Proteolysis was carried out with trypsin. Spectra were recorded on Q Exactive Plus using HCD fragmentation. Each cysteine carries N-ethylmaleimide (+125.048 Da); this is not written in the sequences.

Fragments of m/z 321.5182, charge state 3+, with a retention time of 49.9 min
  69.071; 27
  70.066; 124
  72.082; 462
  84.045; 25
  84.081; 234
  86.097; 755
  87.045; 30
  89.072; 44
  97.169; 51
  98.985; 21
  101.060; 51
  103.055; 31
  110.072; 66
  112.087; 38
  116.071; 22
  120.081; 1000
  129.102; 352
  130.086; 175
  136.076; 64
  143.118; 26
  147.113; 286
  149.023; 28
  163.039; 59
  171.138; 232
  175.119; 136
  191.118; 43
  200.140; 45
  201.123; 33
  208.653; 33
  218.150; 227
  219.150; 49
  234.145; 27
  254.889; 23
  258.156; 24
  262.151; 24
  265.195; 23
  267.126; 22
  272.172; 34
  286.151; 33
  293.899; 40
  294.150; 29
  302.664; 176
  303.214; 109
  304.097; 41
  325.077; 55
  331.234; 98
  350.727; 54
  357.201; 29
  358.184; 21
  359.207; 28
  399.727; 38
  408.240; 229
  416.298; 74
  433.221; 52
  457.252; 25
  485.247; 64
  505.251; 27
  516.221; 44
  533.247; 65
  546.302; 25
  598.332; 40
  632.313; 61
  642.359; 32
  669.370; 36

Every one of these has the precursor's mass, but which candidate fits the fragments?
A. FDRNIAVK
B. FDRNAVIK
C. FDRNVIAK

Chosen: C (FDRNVIAK).

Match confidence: near certain
Labelled peaks: 147.113 -> y1, 218.150 -> y2, 331.234 -> y3, 350.727 -> y6++, 408.240 -> y7++, 533.247 -> b4, 267.126 -> b4++, 632.313 -> b5, 129.102 -> y1-H2O, 130.086 -> y1-NH3, 200.140 -> y2-H2O, 201.123 -> y2-NH3, 399.727 -> y7-NH3++, 516.221 -> b4-NH3, 505.251 -> a4, 485.247 -> int(DRNV), 72.082 -> Imm-V, 84.081 -> Imm-K-NH3, 86.097 -> Imm-L/I, 112.087 -> Imm-R-NH3, 120.081 -> Imm-F